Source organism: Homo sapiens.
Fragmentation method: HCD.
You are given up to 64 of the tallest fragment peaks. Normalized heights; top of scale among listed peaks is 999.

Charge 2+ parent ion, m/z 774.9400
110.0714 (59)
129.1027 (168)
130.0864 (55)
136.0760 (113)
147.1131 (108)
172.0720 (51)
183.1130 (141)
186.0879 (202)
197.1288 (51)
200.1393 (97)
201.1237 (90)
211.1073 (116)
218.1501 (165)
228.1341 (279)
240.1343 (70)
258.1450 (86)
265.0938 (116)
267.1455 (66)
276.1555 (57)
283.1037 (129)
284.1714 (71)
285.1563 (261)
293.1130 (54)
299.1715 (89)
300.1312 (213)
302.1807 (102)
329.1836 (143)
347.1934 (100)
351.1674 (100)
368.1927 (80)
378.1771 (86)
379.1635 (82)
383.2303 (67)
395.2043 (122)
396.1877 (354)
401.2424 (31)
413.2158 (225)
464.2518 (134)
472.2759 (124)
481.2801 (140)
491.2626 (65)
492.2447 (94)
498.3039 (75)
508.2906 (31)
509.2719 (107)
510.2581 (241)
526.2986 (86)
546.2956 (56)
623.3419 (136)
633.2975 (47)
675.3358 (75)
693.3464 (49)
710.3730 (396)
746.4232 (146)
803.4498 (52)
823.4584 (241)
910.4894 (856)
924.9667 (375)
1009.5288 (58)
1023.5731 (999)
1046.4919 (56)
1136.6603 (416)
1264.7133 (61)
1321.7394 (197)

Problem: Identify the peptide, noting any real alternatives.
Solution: LNGQILSLSLYEAK (99%)

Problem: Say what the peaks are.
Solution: y1 (147.1131), y2 (218.1501), y3 (347.1934), y4 (510.2581), y5 (623.3419), y6 (710.3730), y7 (823.4584), y8 (910.4894), y9 (1023.5731), y10 (1136.6603), y11 (1264.7133), y12 (1321.7394), b2 (228.1341), b3 (285.1563), b4 (413.2158), b5 (526.2986), y1-H2O (129.1027), y1-NH3 (130.0864), y2-NH3 (201.1237), y3-H2O (329.1836), y4-H2O (492.2447), y6-NH3 (693.3464), b2-NH3 (211.1073), b3-H2O (267.1455), b4-H2O (395.2043), b4-NH3 (396.1877), b5-H2O (508.2906), b5-NH3 (509.2719), a2 (200.1393), a5 (498.3039), int(NG) (172.0720), int(GQ) (186.0879), int(YE) (293.1130), int(GQI) (299.1715), int(NGQ) (300.1312), int(LSLS) (401.2424), Y immonium (136.0760)

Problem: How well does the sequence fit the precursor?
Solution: The error is +6.2 ppm relative to the theoretical m/z of 774.9352.